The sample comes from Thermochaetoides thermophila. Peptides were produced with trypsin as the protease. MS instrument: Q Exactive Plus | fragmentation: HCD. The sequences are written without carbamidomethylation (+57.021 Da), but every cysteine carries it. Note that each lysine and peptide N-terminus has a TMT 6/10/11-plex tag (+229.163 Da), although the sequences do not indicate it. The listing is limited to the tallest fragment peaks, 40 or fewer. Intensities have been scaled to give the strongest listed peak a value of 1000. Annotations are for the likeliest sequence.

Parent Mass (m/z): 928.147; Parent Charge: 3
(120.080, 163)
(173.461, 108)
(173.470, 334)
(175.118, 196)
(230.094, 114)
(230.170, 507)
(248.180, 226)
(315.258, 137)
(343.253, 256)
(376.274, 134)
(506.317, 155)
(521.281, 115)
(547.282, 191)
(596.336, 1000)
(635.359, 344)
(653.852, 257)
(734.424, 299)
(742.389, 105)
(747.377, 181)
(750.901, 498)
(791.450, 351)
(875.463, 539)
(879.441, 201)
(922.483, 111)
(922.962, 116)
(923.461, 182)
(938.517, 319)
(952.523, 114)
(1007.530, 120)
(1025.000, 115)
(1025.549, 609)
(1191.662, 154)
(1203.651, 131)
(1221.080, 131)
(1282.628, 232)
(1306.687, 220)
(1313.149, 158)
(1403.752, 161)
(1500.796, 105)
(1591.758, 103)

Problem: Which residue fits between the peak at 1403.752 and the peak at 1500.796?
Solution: The gap comes to 97.044. The residue that fits is proline (P), residue mass 97.053.

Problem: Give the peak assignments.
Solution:
  175.118 y1+
  521.281 y4+
  747.377 y6+
  1191.662 y8+
  596.336 y8++
  1306.687 y9+
  653.852 y9++
  1403.752 y10+
  1500.796 y11+
  750.901 y11++
  879.441 y13++
  922.962 y14++
  1025.000 y16++
  343.253 b1+
  506.317 b2+
  635.359 b3+
  734.424 b4+
  791.450 b5+
  938.517 b6+
  1025.549 b7+
  1282.628 b9+
  1591.758 b12+
  742.389 y11-NH3++
  1007.530 b7-H2O+
  315.258 a1+
  120.080 immonium F
  230.170 tag ion
  923.461 y14++ iso1

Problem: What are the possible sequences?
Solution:
  LYEVGFSPCPPN[+0.9840]SKPEFQAR	0.99

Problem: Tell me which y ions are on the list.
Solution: y1, y4, y6, y8, y9, y10, y11, y13, y14 and y16.